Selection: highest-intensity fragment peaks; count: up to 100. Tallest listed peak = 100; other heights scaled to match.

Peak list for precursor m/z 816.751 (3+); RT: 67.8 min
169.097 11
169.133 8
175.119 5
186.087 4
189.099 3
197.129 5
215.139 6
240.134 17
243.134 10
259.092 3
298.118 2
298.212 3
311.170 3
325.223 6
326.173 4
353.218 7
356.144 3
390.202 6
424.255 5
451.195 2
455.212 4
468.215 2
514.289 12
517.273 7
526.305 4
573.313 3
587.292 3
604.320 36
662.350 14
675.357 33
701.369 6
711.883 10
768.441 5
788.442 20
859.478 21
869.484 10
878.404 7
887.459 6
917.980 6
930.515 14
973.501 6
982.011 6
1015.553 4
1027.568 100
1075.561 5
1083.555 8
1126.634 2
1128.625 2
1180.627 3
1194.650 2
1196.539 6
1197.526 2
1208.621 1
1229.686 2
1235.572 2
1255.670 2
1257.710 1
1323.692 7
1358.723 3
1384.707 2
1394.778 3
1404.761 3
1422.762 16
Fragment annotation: [(517.273, "y5"), (917.980, "y16²⁺"), (973.501, "y17-NH3²⁺"), (887.459, "y8"), (982.011, "y17²⁺"), (175.119, "y1"), (1015.553, "y9"), (1358.723, "y12"), (1229.686, "y11"), (468.215, "b6-H2O")]
Leading candidate: GGGQSVQFTDIETLKQELPTGSR
Confidence in the match: 90%
PTMs: none; Formula: C104H170N30O38; Calculated monoisotopic mass: 2447.2292 Da; Explained intensity: 9%; Bonds covered: 8 of 22; From protein: Kinesin-like protein KIF23 (Kif23, E9Q5G3); Protein positions: 878-900; Species: Mus musculus

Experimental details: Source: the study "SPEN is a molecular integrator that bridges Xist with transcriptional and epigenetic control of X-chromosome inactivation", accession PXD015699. Source organism: Mus musculus. The study asks how the Xist-binding protein SPEN mediates gene silencing during X-chromosome loss of activity in mouse embryos and embryonic stem cells. Proteomics after GFP-trap pull-down from nuclear extracts was used to identify protein partners of SPEN's SPOC domain. Sample details: material: nuclear extract; extract: GFP-trap immunoprecipitate. Protease used: trypsin. MS/MS on Q Exactive HF-X, fragmentation by HCD.